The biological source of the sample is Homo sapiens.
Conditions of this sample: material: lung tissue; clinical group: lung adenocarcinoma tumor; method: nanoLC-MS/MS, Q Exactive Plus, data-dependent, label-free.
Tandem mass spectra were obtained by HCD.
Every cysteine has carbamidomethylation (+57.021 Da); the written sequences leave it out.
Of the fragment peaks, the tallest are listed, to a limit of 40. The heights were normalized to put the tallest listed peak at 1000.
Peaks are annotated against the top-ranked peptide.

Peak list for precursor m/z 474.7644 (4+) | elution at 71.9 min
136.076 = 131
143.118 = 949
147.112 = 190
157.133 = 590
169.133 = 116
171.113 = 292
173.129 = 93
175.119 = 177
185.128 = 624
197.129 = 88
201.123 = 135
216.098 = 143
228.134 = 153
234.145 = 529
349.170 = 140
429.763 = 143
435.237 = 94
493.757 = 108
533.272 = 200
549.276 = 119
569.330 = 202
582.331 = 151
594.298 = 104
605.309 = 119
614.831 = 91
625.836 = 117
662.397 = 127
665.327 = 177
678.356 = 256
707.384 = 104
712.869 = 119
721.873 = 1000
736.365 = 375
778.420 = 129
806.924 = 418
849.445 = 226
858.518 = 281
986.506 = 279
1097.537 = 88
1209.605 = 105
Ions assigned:
147.11: y1 +K
234.15: y2 +S
349.17: y3 +D
665.33: y6 +GMK
736.37: y7 +A
849.45: y8 +L
986.51: y9 +H
493.76: y9^2+
678.36: y13^2+
721.87: y14^2+ +S
778.42: y15^2+ +I
806.92: y16^2+ +G
185.13: b2 +IA
1097.54: y10-NH3
549.28: y10-NH3^2+
712.87: y14-H2O^2+
157.13: a2
143.12: int AV-CO
171.11: int AV
173.13: int IS-CO
201.12: int IS
216.10: int SGA
228.13: int AVG
Proposed sequence: IAVGISGAIQHLAGMKDSK (prob. 0.99)
Modified residues: none; Formula: C82H142N24O25S; Share of listed intensity explained: 75%; Backbone bonds with an ion: 12 of 18; Protein: Electron transfer flavoprotein subunit alpha, mitochondrial (ETFA, P13804); Protein's organism: Homo sapiens; Observed mass: 1895.028 Da; Residues whose order the peaks leave open: I1-A2, G7-Q10, G14-K16